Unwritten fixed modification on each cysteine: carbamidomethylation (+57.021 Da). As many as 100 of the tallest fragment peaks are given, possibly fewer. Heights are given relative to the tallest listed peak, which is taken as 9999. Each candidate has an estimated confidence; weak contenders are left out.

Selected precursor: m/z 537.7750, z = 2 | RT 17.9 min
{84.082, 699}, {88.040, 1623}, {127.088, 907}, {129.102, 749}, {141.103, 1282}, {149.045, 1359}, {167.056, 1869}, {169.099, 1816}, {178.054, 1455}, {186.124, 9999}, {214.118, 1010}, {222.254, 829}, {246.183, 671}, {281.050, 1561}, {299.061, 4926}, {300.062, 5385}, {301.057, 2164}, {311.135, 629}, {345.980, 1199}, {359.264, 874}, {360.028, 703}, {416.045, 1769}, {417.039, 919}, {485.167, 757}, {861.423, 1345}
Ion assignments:
84.082: imm. K-NH3
88.040: imm. D
129.102: y1-H2O
186.124: a2
214.118: b2
246.183: y2
359.264: y3
861.423: y8
Assignment: NVSGNEDLVK (confidence 90%)
Elemental formula: C44H75N13O18; Monoisotopic mass: 1073.5353 Da; Error: +0.1 ppm; Explained intensity: 36%; Bond coverage: 3 of 9; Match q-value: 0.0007; Source protein: Peptidoglycan-N-acetylglucosamine deacetylase (pgdA, Q8DP63); Residues: 305-314; Protein's organism: Streptococcus pneumoniae; Measured neutral mass: 1073.535 Da

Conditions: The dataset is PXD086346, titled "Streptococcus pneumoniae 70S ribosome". Material from Streptococcus pneumoniae TIGR4 was analysed. Cleaved with trypsin. Which instrument? Q Exactive HF.